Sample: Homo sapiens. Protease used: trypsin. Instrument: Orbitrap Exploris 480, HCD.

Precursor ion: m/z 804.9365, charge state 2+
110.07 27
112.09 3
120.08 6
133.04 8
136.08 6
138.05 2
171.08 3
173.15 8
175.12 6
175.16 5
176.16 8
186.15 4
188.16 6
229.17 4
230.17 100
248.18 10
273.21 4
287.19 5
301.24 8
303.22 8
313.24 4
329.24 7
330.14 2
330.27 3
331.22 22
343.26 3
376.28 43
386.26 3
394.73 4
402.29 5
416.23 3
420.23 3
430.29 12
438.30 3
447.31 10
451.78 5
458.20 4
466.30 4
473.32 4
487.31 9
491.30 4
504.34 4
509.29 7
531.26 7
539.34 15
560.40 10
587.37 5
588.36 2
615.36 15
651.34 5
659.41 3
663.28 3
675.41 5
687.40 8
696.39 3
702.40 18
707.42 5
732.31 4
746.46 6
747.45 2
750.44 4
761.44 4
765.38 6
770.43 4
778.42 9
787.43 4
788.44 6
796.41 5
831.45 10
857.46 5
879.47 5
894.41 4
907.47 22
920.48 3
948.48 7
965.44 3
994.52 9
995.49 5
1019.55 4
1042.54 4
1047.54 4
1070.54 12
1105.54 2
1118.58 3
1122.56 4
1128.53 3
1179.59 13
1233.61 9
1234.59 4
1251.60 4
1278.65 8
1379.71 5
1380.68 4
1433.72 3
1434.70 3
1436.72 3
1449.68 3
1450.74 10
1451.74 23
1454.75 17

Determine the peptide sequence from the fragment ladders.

Charge 2+ and m/z 804.9365 put the neutral mass of the precursor at 1607.858 Da.

Here is the y series, read from the C-terminus and starting from water plus a proton (19.018):
y1 376.28: +357.26 = K(+229.16)
y2 539.34: +163.06 = Y
y3 702.40: +163.06 = Y
y4 831.45: +129.05 = E
y5 994.52: +163.07 = Y
y6 1122.56: +128.04 = Q
y7 1179.59: +57.03 = G
y8 1278.65: +99.06 = V
From the final y ion to the full peptide (MH+): 330.22 = T with the terminal +229.16

Reading from the N-terminal end, the b series starts at a proton (1.007):
b1 331.22: +330.21 = T with the terminal +229.16
b2 430.29: +99.07 = V
b3 487.31: +57.02 = G
b4 615.36: +128.05 = Q
b5 778.42: +163.06 = Y
b6 907.47: +129.05 = E
b7 1070.54: +163.07 = Y
b8 1233.61: +163.07 = Y
Between the last b ion and the whole peptide (MH+ - H2O): 357.25 = K(+229.16)

The matching sequence is (tmt)-TVGQYEYYK(tmt), which has a calculated mass of 1607.860 Da.

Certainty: 99%
Assignments: tag ion = 230.17, y1 = 376.28, b1 = 331.22, b6 = 907.47, y3 = 702.40, b4 = 615.36, y2 = 539.34, y7 = 1179.59, b2 = 430.29, b7 = 1070.54, y4 = 831.45, y5 = 994.52, b8 = 1233.61, b3 = 487.31, b5 = 778.42, a1 = 303.22, y8 = 1278.65, immonium Y = 136.08, a4 = 587.37, a2 = 402.29, p-NH3 2+ = 796.41, a7 = 1042.54, a5 = 750.44, y6 = 1122.56, y6-NH3 = 1105.54